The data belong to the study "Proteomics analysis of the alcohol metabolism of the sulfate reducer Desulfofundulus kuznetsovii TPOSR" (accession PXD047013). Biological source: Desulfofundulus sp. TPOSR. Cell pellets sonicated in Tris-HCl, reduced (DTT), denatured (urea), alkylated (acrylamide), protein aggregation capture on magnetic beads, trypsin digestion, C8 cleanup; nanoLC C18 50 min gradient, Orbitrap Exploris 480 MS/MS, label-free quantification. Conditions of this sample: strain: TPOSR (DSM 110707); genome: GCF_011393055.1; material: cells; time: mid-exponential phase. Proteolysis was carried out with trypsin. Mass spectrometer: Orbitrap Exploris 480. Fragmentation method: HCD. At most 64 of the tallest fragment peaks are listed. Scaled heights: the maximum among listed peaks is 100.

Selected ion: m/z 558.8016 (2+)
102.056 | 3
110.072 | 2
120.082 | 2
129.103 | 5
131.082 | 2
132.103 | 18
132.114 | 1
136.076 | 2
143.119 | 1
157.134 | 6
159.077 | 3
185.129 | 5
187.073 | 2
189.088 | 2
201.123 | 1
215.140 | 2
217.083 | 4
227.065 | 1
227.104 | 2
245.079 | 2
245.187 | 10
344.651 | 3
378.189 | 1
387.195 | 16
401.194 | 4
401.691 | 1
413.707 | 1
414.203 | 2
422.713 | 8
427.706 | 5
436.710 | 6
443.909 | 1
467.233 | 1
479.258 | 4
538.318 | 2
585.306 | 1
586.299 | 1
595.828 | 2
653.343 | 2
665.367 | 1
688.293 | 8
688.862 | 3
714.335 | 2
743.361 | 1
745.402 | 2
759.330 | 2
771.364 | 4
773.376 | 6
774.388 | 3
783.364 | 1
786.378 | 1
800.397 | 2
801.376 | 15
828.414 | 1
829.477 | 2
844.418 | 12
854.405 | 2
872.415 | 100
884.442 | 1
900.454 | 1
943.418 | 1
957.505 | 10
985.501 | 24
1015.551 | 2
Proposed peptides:
#1 TGEDREIAIL, 99%
PTMs: none | Elemental formula: C47H81N13O18 | Precursor error: +5.7 ppm | Explained intensity: 72% | Bonds covered: 7 of 9 | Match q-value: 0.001 | Peptide ends: one end was not made by the enzyme | Order taken from the database: D4-E6
Labelled peaks: 102.056 is imm. E, 131.082 is a2, 132.103 is y1, 157.134 is internal-IA-CO, 159.077 is b2, 185.129 is internal-IA, 187.073 is internal-GE, 217.083 is internal-ED-CO, 227.065 is internal-ED-H2O, 245.079 is internal-ED, 245.187 is y2, 344.651 is b6 2+, 401.194 is b7 2+, 427.706 is b8-H2O 2+, 436.710 is b8 2+, 688.293 is b6, 783.364 is b7-H2O, 801.376 is b7, 829.477 is y7, 844.418 is a8, 854.405 is b8-H2O, 872.415 is b8, 957.505 is a9, 985.501 is b9, 1015.551 is y9